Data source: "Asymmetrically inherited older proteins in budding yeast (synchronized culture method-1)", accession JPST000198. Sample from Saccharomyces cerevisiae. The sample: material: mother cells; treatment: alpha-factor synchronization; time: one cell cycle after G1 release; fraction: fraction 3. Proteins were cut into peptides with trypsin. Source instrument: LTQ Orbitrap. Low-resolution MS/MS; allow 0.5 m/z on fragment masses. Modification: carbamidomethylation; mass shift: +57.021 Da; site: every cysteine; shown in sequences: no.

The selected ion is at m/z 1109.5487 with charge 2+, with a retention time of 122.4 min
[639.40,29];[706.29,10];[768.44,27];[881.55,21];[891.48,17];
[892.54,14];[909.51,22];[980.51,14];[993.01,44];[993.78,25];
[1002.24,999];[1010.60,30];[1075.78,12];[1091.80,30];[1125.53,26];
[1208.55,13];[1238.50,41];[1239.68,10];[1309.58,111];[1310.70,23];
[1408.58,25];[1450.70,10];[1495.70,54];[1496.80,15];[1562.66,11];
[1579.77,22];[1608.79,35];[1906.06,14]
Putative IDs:
1. TNPPSLLSVALDELESTCSGK | 0.99
Modified residues: only the fixed ones
Monoisotopic mass: 2217.0835 Da
Precursor mass error: -0.3 ppm
Intensity explained: 92%
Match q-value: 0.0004
Source protein: MICOS complex subunit MIC60 (MIC60, P36112)
Position in protein: 402-422
Neutral mass: 2217.083 Da
Order not shown by the fragments: T1-N2, P3-L6, E13-L14, S16-K21
Peak assignments:
639.40 → y6
768.44 → y7
1010.60 → y9
1125.53 → y10
1238.50 → y11
1309.58 → y12
1408.58 → y13
1495.70 → y14
1608.79 → y15
1002.24 → y19²⁺
909.51 → b9
980.51 → b10
1450.70 → b14
1579.77 → b15
993.01 → y19-H2O²⁺
706.29 → b7-NH3
891.48 → b9-H2O
1239.68 → y11 iso1
1310.70 → y12 iso1
1496.80 → y14 iso1